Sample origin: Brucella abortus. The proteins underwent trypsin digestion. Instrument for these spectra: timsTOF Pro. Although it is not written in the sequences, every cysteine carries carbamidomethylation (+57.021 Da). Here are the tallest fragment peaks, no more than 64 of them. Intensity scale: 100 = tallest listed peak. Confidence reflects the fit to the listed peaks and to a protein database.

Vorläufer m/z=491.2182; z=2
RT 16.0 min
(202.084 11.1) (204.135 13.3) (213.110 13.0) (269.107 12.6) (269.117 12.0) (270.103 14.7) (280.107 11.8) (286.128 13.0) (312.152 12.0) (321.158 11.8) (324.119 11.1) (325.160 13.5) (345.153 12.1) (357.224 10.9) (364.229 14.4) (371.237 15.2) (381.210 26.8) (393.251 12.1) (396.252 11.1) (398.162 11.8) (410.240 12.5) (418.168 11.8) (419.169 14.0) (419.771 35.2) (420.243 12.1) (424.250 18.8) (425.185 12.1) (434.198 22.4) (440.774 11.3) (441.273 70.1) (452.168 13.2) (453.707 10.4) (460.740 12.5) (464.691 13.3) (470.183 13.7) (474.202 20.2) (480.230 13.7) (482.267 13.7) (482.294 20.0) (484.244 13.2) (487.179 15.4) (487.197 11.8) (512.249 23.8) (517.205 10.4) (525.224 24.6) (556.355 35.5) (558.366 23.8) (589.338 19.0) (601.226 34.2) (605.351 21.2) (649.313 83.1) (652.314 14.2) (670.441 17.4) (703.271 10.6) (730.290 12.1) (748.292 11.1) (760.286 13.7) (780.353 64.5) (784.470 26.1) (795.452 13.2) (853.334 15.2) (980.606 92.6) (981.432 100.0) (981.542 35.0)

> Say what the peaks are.
381.21 = y3 +FSK; 512.25 = y4 +M; 649.31 = y5 +H; 325.16 = y5++; 780.35 = y6 +M; 434.20 = y7++ +S; 202.08 = b3 +GGS; 470.18 = b5 +MH; 601.23 = b6 +M; 748.29 = b7 +F; 418.17 = b8++ +S; 425.19 = y7-H2O++; 453.71 = y8-H2O++; 452.17 = b5-H2O; 730.29 = b7-H2O; 981.43 = p; 487.18 = int(SMHM)

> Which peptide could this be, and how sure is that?
#1 GGSMHMFSK	almost certain

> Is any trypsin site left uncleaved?
Zero missed sites.

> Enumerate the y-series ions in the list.
y3, y4, y5, y6 and y7.

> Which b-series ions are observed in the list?
b3, b5, b6, b7 and b8.

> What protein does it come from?
Pyruvate dehydrogenase E1 component subunit alpha (pdhA, Q57D10), residues 123 to 131.